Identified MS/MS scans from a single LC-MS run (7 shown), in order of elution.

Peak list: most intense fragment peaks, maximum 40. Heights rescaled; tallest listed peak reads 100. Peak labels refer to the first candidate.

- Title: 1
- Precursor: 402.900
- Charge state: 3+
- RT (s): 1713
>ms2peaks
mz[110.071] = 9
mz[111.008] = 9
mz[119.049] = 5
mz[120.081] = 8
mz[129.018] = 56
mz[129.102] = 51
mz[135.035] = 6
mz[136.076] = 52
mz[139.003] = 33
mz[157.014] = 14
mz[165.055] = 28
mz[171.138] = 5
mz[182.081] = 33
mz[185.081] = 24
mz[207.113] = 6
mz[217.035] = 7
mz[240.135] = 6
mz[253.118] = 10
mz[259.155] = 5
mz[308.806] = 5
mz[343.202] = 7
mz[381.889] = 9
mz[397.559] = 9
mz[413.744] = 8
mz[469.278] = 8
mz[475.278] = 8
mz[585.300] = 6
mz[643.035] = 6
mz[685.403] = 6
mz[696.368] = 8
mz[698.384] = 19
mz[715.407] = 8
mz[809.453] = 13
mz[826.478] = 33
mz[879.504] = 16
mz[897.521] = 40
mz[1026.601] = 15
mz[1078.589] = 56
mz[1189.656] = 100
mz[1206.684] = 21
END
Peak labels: 182.081 -> y1; 253.118 -> y2; 475.278 -> y8++; 1078.589 -> y9; 826.478 -> b7; 413.744 -> b7++; 240.135 -> b2-H2O; 696.368 -> b6-NH3; 809.453 -> b7-NH3; 469.278 -> b8-NH3++; 1206.684 -> prec; 136.076 -> Y immonium
Proposed peptides:
  KEERAVIKAY [very high, 99%]
Modified residues: none | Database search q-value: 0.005

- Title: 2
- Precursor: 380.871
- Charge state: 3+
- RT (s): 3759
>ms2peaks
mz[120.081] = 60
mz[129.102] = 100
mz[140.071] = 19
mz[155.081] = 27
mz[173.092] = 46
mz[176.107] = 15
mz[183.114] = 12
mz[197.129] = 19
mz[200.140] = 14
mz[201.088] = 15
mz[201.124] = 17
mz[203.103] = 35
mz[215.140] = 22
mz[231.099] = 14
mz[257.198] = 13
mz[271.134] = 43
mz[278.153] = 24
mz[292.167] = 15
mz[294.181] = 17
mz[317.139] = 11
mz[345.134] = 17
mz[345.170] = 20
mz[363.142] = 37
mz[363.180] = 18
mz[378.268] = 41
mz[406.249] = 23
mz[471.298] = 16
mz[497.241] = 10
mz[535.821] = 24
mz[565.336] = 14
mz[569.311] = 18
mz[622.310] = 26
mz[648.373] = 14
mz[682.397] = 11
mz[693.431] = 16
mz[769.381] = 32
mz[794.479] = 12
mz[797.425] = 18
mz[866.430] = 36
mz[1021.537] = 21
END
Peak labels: 278.153 -> y2; 406.249 -> y3; 569.311 -> y4; 682.397 -> y5; 797.425 -> y6; 231.099 -> b2; 1021.537 -> y8-H2O; 203.103 -> a2
Proposed peptides:
  TELDLYKKM [very high, 99%]
Modified residues: none | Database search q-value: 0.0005

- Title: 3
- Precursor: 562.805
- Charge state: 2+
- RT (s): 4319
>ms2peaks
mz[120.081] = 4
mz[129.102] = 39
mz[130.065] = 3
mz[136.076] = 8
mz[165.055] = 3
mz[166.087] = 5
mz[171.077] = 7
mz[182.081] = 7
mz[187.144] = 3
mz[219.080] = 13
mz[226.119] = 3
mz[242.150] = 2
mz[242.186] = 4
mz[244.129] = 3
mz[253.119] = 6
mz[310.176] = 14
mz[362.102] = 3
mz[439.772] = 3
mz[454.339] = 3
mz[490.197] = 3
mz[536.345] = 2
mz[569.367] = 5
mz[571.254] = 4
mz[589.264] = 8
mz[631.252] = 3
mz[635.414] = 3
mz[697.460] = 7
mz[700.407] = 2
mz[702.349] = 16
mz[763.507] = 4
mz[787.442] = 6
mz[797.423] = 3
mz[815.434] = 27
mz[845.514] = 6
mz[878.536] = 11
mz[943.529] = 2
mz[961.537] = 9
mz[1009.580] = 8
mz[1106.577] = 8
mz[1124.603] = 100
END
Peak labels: 182.081 -> y1; 310.176 -> y2; 536.345 -> y4; 635.414 -> y5; 763.507 -> y6; 878.536 -> y7; 439.772 -> y7++; 1009.580 -> y8; 362.102 -> b3; 490.197 -> b4; 589.264 -> b5; 702.349 -> b6; 815.434 -> b7; 943.529 -> b8; 571.254 -> b5-H2O; 797.423 -> b7-H2O; 219.080 -> a2; 787.442 -> a7; 1124.603 -> prec; 454.339 -> internal-KVLL; 136.076 -> Y immonium
Proposed peptides:
  DMDKVLLKY [very high, 99%]
Modified residues: none | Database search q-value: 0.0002

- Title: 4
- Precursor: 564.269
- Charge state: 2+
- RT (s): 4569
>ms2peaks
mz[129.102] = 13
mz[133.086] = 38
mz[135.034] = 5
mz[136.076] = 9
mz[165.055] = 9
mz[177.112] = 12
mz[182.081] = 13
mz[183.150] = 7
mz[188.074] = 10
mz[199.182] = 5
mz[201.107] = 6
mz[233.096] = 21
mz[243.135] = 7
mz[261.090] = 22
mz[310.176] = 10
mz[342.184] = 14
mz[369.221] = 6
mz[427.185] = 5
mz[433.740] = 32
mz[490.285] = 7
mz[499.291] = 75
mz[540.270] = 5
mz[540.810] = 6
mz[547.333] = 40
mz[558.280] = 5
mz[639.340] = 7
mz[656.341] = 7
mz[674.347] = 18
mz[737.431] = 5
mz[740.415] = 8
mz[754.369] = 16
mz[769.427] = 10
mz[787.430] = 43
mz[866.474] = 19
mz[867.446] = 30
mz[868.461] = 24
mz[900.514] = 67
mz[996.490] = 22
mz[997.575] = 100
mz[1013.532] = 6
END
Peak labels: 182.081 -> y1; 310.176 -> y2; 639.340 -> y5; 754.369 -> y6; 867.446 -> y7; 996.490 -> y8; 261.090 -> b2; 233.096 -> a2; 136.076 -> Y immonium
Proposed peptides:
  MELDDTLKY [very high, 99%]
Modified residues: none | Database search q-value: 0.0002

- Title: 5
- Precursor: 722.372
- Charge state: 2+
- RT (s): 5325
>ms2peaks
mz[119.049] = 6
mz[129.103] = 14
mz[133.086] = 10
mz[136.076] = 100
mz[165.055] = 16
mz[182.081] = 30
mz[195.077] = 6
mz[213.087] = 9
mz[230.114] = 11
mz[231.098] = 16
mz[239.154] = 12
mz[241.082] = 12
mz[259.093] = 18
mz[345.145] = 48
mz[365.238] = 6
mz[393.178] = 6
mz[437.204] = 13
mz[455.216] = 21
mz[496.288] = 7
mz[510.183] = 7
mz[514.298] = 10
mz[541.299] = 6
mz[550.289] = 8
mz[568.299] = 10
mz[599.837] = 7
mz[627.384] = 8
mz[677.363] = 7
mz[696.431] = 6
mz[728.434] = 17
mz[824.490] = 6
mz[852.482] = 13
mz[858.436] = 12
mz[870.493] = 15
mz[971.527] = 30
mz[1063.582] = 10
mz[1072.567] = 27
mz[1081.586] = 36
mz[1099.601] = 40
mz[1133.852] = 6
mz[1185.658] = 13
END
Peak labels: 182.081 -> y1; 345.145 -> y2; 858.436 -> y7; 1072.567 -> y9; 1185.658 -> y10; 259.093 -> b2; 870.493 -> b8; 1099.601 -> b10; 241.082 -> b2-H2O; 455.216 -> b4-H2O; 568.299 -> b5-H2O; 852.482 -> b8-H2O; 1081.586 -> b10-H2O; 541.299 -> b10-H2O++; 231.098 -> a2; 230.114 -> internal-TQ; 393.178 -> internal-TQY; 136.076 -> Y immonium
Proposed peptides:
  EELTLKGVTQYY [very high, 99%]
Modified residues: none | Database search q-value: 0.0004

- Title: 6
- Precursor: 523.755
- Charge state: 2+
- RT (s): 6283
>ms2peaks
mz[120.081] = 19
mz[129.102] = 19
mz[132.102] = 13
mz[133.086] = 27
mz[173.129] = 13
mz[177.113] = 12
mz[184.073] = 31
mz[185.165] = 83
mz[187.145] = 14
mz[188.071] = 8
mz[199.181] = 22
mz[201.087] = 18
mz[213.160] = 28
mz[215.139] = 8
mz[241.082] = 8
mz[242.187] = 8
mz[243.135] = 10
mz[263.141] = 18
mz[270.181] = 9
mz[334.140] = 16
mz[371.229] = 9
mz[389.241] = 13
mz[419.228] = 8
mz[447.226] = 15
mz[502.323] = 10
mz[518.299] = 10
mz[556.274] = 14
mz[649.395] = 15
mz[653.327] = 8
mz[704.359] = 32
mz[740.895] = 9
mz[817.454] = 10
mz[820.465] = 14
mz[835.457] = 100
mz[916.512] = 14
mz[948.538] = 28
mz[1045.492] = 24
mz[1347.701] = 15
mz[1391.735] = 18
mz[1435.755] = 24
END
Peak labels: 132.102 -> y1; 263.141 -> y2; 556.274 -> b5; 653.327 -> b6; 241.082 -> b2-NH3
Proposed peptides:
  QENALPMML [high, 90%]
Modified residues: none | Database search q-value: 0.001
Looks chimeric with: VLGEFLKEI, 2+, precursor 524.31. Ions: 213.160 -> b2; 270.181 -> b3; 389.241 -> y3; 502.323 -> y4; 649.395 -> y5; 835.457 -> y7; 916.512 -> b8; 948.538 -> y8

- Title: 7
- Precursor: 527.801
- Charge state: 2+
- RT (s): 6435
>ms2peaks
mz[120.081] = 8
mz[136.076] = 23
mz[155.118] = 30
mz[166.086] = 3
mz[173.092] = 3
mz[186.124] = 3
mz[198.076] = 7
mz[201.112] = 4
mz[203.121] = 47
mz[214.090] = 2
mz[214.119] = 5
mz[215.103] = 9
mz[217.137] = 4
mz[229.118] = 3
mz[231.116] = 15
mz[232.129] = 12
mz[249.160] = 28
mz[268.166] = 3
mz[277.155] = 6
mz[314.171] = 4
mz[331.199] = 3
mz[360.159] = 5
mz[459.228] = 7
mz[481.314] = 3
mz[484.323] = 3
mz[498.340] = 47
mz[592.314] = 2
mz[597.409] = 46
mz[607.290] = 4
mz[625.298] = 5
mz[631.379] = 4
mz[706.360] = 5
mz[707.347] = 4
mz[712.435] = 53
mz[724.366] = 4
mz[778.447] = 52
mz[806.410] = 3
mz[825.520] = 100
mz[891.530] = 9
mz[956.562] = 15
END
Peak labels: 631.379 -> y5; 778.447 -> y6; 891.530 -> y7; 277.155 -> b2; 484.323 -> y4-H2O; 249.160 -> a2; 120.081 -> F immonium; 136.076 -> Y immonium
Proposed peptides:
  YLFERLTL [high, 90%]
Modified residues: none | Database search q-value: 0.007
Looks chimeric with: VMLDVPIRL, 2+, precursor 528.32. Ions: 231.116 -> b2; 459.228 -> b4; 498.340 -> y4; 597.409 -> y5; 712.435 -> y6; 825.520 -> y7; 956.562 -> y8

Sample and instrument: The sample was taken from Homo sapiens. Sample details: material: primary tumor tissue (colon); clinical group: colorectal signet ring cell carcinoma; extract: HLA class I peptides (W6/32 immunoprecipitation). Undigested sample; no protease applied. Measured on Orbitrap Ascend.